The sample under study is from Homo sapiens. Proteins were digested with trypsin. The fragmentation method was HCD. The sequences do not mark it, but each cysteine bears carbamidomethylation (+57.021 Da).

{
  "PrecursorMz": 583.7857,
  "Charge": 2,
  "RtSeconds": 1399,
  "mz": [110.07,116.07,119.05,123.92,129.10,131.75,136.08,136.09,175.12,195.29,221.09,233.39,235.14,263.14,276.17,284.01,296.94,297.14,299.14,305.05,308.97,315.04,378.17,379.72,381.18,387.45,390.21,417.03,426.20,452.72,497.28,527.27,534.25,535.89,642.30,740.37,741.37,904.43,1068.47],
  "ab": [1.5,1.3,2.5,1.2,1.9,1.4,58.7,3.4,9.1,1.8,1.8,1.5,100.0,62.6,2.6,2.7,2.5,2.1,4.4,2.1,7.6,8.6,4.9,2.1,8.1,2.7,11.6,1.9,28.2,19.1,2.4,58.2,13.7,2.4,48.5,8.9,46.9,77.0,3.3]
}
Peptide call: VYYVDHNTR
Confidence: 0.70
Could also be: VYYVN[+0.9840]HNTR, 0.20
Fragment assignments (first sequence):
235.14  a2+
904.43  y7+
263.14  b2+
136.08  immonium Y
527.27  y4+
642.30  y5+
741.37  y6+
426.20  b3+
452.72  y7++
534.25  y8++
390.21  y3+
175.12  y1+
378.17  internal YVD
276.17  y2+
110.07  immonium H